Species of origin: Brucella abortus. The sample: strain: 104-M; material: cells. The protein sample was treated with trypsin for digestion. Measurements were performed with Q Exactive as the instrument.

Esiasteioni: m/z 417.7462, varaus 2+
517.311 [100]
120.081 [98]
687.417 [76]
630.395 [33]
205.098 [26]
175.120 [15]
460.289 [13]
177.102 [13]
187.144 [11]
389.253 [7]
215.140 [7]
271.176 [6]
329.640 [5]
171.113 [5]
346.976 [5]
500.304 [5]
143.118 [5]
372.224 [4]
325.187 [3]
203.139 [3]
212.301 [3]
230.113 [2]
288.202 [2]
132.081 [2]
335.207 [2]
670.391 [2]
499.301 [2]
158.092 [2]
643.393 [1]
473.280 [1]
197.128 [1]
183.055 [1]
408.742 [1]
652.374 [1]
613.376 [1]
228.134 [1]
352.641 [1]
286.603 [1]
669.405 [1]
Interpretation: FGLGATIR 0.99
Modifications: none | Formula: C38H63N11O10 | Intensity explained: 93% | Protein's organism: Brucella abortus | Observed mass: 833.478 Da | Residues whose order the peaks leave open: none
Peak identities: 517.311 = y5; 120.081 = imm. F; 687.417 = y7; 630.395 = y6; 205.098 = b2; 175.120 = y1; 460.289 = y4; 177.102 = a2; 187.144 = internal-TI-CO; 389.253 = y3; 215.140 = internal-TI; 271.176 = y2-NH3; 171.113 = internal-GL; 143.118 = internal-GL-CO; 372.224 = y3-NH3; 230.113 = internal-GAT; 288.202 = y2; 335.207 = y7-H2O²⁺; 670.391 = y7-NH3; 499.301 = y5-H2O; 158.092 = y1-NH3; 197.128 = internal-TI-H2O; 408.742 = p-H2O²⁺; 228.134 = internal-GLG; 669.405 = y7-H2O